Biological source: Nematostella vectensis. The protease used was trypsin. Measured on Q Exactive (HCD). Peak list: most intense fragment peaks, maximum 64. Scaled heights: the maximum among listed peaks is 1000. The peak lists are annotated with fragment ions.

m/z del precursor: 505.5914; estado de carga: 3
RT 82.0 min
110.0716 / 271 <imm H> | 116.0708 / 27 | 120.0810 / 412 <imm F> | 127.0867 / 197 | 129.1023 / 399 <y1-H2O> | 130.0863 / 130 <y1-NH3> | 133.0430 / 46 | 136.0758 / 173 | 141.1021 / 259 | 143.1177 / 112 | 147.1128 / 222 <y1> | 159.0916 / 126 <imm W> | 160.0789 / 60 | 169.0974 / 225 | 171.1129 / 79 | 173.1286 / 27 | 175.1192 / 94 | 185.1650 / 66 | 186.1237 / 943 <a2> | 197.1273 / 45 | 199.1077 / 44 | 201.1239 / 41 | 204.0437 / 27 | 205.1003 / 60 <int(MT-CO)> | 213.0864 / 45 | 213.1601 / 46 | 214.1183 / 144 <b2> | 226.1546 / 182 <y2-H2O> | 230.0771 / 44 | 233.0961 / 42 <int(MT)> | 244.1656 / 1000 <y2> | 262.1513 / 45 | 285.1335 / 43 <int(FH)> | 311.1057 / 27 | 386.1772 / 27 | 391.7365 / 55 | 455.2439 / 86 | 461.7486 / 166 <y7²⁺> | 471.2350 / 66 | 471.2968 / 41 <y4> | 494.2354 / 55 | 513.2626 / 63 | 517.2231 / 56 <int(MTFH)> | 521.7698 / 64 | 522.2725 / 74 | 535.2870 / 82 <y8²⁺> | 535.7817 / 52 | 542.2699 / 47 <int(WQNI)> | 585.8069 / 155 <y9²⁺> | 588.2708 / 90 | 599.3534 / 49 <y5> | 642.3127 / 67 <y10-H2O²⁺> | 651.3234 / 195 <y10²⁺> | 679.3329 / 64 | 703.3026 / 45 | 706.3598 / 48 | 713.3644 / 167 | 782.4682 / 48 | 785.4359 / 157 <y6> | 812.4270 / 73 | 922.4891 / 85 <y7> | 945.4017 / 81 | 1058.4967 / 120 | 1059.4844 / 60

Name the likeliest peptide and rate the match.
NVMTFHWQNIPK
Est. probability: 0.99

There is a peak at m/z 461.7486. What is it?
The ion y7²⁺ gives the peak at m/z 461.7486; it corresponds to the last 7 residues (HWQNIPK), charge 2+.

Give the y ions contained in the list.
y1, y2, y4, y5, y6, y7, y8, y9 and y10.

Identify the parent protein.
Uncharacterized protein (NEMVEDRAFT_v1g244093, A7SB97), residues 100 to 111.